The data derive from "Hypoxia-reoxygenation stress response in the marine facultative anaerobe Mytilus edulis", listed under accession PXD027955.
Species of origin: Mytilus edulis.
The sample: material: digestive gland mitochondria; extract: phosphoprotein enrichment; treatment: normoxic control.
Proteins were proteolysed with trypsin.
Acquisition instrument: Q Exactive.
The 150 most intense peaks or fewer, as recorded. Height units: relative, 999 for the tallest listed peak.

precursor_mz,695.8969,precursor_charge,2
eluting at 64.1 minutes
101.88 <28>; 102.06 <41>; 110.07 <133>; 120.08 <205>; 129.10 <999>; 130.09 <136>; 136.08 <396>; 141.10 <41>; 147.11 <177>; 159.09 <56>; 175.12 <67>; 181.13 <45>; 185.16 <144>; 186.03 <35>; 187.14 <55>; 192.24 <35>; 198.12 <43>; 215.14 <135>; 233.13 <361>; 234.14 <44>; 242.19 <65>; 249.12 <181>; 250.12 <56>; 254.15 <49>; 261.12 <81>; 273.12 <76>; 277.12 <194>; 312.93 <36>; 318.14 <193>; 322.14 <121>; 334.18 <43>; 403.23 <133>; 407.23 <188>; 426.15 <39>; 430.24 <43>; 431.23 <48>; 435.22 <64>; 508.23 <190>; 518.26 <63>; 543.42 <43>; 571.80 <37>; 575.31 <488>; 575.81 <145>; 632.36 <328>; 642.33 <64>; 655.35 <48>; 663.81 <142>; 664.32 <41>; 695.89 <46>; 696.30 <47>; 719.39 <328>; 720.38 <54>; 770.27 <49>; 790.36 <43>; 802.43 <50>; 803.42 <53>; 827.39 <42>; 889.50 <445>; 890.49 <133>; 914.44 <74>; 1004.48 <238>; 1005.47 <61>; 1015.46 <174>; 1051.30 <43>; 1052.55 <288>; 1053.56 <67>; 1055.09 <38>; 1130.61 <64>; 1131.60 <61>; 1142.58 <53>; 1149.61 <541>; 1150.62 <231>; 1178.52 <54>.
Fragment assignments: [(147.11, "y1"), (234.14, "y2"), (632.36, "y6"), (719.39, "y7"), (889.50, "y9"), (1149.61, "y11"), (575.31, "y11++"), (242.19, "b2"), (129.10, "y1-H2O"), (130.09, "y1-NH3"), (1131.60, "y11-H2O"), (318.14, "int PYG"), (334.18, "int YGI"), (431.23, "int LPYG"), (518.26, "int PYGIS"), (136.08, "imm Y"), (575.81, "y11++ M+1"), (1150.62, "y11 M+1")]
Sequence: KLPYGISPTSLSK
Match probability: 0.99
Formula: C64H107N15O19
Cleavages seen: 6 of 12
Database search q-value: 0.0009
Measured neutral mass: 1389.779 Da
Stretches of unproven order: K1-L2, P3-Y4, G5-I6, P8-L11